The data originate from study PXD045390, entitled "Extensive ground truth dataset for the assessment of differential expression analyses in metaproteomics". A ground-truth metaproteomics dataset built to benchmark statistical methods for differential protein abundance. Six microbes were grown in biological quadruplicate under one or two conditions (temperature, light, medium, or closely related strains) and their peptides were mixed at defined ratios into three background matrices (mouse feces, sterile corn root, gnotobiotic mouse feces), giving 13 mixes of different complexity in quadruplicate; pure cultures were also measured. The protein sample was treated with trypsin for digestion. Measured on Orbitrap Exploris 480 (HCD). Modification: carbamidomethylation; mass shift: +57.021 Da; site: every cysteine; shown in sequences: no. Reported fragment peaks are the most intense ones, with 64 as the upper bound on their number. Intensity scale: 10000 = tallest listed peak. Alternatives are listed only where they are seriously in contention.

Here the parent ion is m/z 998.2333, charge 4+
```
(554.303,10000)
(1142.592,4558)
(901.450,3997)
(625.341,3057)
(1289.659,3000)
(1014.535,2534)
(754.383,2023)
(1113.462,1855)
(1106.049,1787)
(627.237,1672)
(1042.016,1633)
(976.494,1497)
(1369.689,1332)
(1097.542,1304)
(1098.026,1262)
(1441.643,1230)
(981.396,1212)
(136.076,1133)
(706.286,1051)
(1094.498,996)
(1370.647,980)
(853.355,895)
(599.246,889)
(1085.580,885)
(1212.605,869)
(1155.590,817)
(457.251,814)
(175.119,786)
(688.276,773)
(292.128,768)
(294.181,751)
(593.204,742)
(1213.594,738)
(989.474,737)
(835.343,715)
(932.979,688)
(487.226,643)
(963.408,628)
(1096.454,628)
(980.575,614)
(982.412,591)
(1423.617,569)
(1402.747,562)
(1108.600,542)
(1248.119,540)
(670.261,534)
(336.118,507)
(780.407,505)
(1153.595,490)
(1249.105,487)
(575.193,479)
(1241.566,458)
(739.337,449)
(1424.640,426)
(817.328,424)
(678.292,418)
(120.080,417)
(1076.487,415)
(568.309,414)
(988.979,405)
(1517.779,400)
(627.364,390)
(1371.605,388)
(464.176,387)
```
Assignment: YQDGYPNFGAPLTAANVQMSDEQAAELQHQLTALAAR
ID confidence: high
Not ruled out: none close
Modified residues: none
Formula: C173H265N49O58S
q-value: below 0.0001
Species: Rhizobium johnstonii
Precursor neutral mass: 3988.904 Da
Peak annotations: 1113.462 b10, 1106.049 y20++, 627.237 b5, 1042.016 y19++, 976.494 y18++, 1097.542 y20-NH3++, 136.076 imm. Y, 706.286 b6-H2O, 599.246 a5, 1212.605 y22++, 1155.590 y21++, 175.119 y1, 292.128 b2, 932.979 y17++, 487.226 int PNFGA, 1096.454 b10-NH3, 980.575 y9, 1248.119 y23++, 336.118 int DGY, 1424.640 b13, 120.080 imm. F, 568.309 int PLTAAN, 464.176 b4